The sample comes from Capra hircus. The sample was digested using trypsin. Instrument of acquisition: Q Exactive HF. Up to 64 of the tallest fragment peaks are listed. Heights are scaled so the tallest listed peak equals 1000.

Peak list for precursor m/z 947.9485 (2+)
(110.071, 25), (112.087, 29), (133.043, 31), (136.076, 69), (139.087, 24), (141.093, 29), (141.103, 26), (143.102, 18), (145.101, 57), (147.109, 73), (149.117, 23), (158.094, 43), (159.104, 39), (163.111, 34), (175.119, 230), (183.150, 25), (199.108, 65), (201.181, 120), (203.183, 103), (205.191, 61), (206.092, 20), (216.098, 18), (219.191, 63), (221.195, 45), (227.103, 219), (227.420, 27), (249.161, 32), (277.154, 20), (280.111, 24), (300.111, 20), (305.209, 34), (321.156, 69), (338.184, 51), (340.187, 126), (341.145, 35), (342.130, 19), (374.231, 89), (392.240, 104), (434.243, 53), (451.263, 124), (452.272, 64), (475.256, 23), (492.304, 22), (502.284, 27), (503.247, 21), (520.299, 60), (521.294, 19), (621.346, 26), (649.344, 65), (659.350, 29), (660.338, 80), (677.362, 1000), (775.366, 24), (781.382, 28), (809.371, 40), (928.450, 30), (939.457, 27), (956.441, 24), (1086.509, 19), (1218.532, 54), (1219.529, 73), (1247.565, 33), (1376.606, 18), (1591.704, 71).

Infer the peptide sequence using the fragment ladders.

With a charge of 2+, the precursor at m/z 947.9485 amounts to 1893.882 Da as a neutral molecule.

The y series is read from the C-terminus and starts from water plus a proton (19.018):
y1 175.119: +156.101 = R
y2 338.184: +163.065 = Y
y3 451.263: +113.079 = L/I
y5 677.362: +226.099 = a gap consistent with E + P
y7 939.457: +262.095 = a gap consistent with D + F, or M + M
y8 1086.509: +147.052 = F
From the last y ion up to MH+: 808.38 = a gap of unknown composition

Here is the b series, read from the N-terminus and starting from a proton (1.007):
b1 392.240: +391.233 = S with the terminal +304.21
b2 520.299: +128.059 = Q
b3 649.344: +129.045 = E
b4 809.371: +160.027 = C(+57.02)
b5 956.441: +147.070 = F
b7 1218.532: +262.091 = a gap consistent with D + F, or M + M

These singly charged ions give only part of the sequence: (+304.21)-SQEC(+57.02)F<gap 262.091><gap 226.099>LYR. I and L are not distinguished.

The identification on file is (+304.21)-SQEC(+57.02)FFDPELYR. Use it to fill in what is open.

262.091: FD, 262.095 by calculation
226.099: PE, 226.095 by calculation
Its calculated mass is 1893.887 Da, and the precursor gives 1893.882.

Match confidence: 99%
Interpreted peaks:
- y1, 175.119
- y2, 338.184
- y3, 451.263
- y5, 677.362
- y7, 939.457
- y8, 1086.509
- b1, 392.240
- b2, 520.299
- b3, 649.344
- b4, 809.371
- b5, 956.441
- b7, 1218.532
- y1-NH3, 158.094
- y2-NH3, 321.156
- y3-NH3, 434.243
- y5-H2O, 659.350
- y5-NH3, 660.338
- y6-NH3, 775.366
- b2-H2O, 502.284
- a2, 492.304
- a3, 621.346
- a4, 781.382
- a5, 928.450
- int PE-CO, 199.108
- int PE, 227.103
- int LY, 277.154
- int PEL, 340.187
- int DPE, 342.130
- int PELY, 503.247
- immonium R-NH3, 112.087
- immonium C(cam), 133.043
- immonium Y, 136.076
- whole tag, 305.209
- b7 iso1, 1219.529